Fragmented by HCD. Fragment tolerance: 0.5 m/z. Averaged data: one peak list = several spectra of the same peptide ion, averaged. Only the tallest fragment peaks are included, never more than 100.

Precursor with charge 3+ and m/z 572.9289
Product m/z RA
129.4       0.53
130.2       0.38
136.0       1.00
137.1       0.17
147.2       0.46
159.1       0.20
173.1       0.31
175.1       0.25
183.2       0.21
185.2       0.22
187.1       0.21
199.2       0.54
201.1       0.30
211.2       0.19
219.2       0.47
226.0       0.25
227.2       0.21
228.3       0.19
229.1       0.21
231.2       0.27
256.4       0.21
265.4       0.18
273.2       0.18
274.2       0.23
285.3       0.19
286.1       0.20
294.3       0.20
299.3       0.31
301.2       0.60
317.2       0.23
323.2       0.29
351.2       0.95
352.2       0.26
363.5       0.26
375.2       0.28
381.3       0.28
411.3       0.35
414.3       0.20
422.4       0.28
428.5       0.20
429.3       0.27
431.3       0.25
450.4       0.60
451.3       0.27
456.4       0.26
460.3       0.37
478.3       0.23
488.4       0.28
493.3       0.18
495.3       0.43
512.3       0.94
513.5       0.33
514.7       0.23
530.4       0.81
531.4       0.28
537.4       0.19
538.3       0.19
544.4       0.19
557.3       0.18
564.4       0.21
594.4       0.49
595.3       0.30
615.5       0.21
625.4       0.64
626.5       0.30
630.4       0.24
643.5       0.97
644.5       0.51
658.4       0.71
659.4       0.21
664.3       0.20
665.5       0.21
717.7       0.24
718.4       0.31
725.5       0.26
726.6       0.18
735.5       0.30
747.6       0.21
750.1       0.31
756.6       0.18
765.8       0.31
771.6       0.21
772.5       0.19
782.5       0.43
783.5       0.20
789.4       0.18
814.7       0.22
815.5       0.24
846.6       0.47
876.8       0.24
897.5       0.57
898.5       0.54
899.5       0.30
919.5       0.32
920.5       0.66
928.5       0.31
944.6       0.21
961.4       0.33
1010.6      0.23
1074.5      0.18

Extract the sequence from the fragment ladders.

Precursor m/z = 572.9289, charge = 3+, neutral mass = 1715.765 Da.

With water plus a proton (19.018) as the starting point, the y ladder from the C-terminus reads:
y1 147.2: +128.2 = K/Q
y2 294.3: +147.1 = a gap consistent with F, or M(+15.99)
y3 381.3: +87.0 = S
y4 495.3: +114.0 = N
y5 658.4: +163.1 = Y
y6 789.4: +131.0 = M
y7 846.6: +57.2 = G
y8 961.4: +114.8 = D
y9 1074.5: +113.1 = L/I
From the last y ion to the whole peptide (MH+): 642.3 = a gap that this step does not resolve

b series read N-terminus first; origin at a proton (1.007):
b2 301.2: +300.2 = a gap, perhaps H + Y, or N + W
b3 429.3: +128.1 = K/Q
b5 643.5: +214.2 = a gap, perhaps D + V, or L/I + T
b6 756.6: +113.1 = L/I
b8 928.5: +171.9 = a gap, perhaps A + T, or D + G

Putting the steps together: {300.2}(K/Q){214.2}LDGMYNS{147.1}(K/Q). This is not a full sequence. Read L as L or I.

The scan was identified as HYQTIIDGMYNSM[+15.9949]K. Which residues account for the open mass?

300.2 = HY (calculated 300.122)
214.2 = TI (calculated 214.132)
147.1 = M[+15.9949] (calculated 147.035)
Calculated mass 1715.765 Da; observed 1715.765 Da.

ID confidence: 99%
Annotation: y1 (147.2); y2 (294.3); b2 (301.2); y3 (381.3); b3-H2O (411.3); b3 (429.3); y4-NH3 (478.3); y4 (495.3); b4-H2O (512.3); b4-H2O M+1 (513.5); b9²⁺ or b4 (530.4); y10²⁺ (594.4); b5-H2O (625.4); b5-H2O M+1 (626.5); b5 (643.5); b5 M+1 (644.5); y5 (658.4); y5 M+1 (659.4); b6 (756.6); y6 (789.4); y7 (846.6); b8 (928.5); y8 (961.4); y9 (1074.5)